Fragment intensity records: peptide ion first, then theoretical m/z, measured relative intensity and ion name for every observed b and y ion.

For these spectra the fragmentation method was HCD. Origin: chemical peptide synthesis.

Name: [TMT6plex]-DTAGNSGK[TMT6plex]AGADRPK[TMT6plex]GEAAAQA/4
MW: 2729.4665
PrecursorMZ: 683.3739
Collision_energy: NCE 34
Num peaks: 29
218.11 33 y2
289.15 11 y3
345.20 44 b1
446.24 11 b2
517.28 11 b3
553.97 33 b13+++
574.30 6 b4
595.33 33 b8++
614.35 100 y10++
630.85 17 b9++
652.71 17 y16+++
659.36 11 b10++
671.87 11 y11++
681.72 11 y17+++
688.35 11 b5
694.88 11 b11++
735.90 11 y13++
738.74 11 y19+++
752.39 83 b12++
762.42 28 y20+++
767.42 11 b17+++
771.42 17 y14++
791.10 17 b18+++
796.10 33 y21+++
814.78 67 b19+++
830.44 11 b13++
838.46 83 b20+++
881.15 11 b21+++
1071.60 6 y9

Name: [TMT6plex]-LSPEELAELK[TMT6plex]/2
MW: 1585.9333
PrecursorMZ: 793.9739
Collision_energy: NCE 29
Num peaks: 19
343.25 71 b1
376.28 36 y1
430.29 95 b2
489.36 48 y2
579.33 8 y8++
618.40 19 y3
622.85 9 y9++
656.38 16 b4
689.44 20 y4
785.42 41 b5
802.52 23 y5
898.51 20 b6
931.57 19 y6
969.55 19 b7
1060.61 4 y7
1098.59 43 b8
1157.66 100 y8
1211.67 30 b9
1244.69 78 y9

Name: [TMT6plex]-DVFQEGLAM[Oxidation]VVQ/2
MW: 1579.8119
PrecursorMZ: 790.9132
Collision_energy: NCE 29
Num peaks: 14
147.08 100 y1
246.14 84 y2
345.21 13 y3
444.27 10 b2
492.25 16 y4
591.33 19 b3
719.39 32 b4
848.44 39 b5
905.46 87 b6
1018.54 94 b7
1089.58 97 b8
1236.61 64 b9
1335.68 48 b10
1434.75 23 b11

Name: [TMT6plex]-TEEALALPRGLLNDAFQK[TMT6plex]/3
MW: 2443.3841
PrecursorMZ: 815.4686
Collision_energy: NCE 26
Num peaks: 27
331.22 6 b1
376.28 8 y1
460.26 10 b2
504.33 7 y2
589.30 9 b3
605.85 13 b9++
651.40 6 y3
660.34 3 b4
722.44 51 y4
744.43 10 y11++
747.45 4 b12++
773.42 8 b5
800.97 9 y12++
804.47 4 b13++
836.49 12 y13++
844.46 8 b6
861.98 100 b14++
893.03 7 y14++
897.50 4 b15++
928.55 14 y15++
951.51 5 y6
957.55 8 b7
971.04 6 b16++
993.07 8 y16++
1035.07 7 b17++
1057.59 8 y17++
1234.70 4 y9

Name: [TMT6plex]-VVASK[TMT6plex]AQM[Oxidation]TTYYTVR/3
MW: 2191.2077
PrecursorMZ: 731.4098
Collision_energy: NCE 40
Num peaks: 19
175.12 100 y1
274.19 15 y2
329.24 71 b1
375.24 8 y3
428.31 40 b2
472.32 27 b5++
499.34 25 b3
507.84 26 b6++
538.30 10 y4
571.87 39 b7++
586.38 16 b4
645.39 7 b8++
695.91 3 b9++
701.36 16 y5
746.43 7 b10++
802.41 52 y6
827.97 4 b11++
903.46 23 y7
1817.99 7 b12

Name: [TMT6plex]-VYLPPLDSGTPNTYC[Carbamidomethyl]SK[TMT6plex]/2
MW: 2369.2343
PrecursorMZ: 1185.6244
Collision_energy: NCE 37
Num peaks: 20
329.24 47 b1
376.28 9 y1
463.31 9 y2
492.30 100 b2
605.39 61 b3
623.34 12 y3
702.44 2 b4
786.40 8 y4
834.91 2 y13++
883.44 19 y14++
887.45 6 y5
1001.49 2 y6
1027.60 2 b7
1098.55 29 y7
1199.59 1 y8
1256.61 4 y9
1272.70 2 b10
1343.65 8 y10
1458.67 2 y11
1765.86 4 y14

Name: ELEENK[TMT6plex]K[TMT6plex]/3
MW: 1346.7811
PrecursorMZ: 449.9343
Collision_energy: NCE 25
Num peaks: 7
243.13 9 b2
367.27 34 y2++
376.28 54 y1
424.29 63 y3++
488.81 70 y4++
553.33 100 y5++
609.88 3 y6++

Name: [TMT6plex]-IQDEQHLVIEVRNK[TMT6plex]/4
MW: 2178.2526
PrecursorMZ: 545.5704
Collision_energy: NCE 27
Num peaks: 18
373.25 100 y4++
376.28 4 y1
446.28 37 y9+++
471.31 4 b2
488.97 7 y10+++
490.75 63 b6++
494.31 22 y6++
531.98 19 y11+++
543.85 96 y7++
547.30 33 b7++
586.34 26 b3
596.83 19 b8++
600.39 74 y8++
653.37 4 b9++
668.92 26 y9++
715.38 19 b4
717.89 19 b10++
843.44 22 b5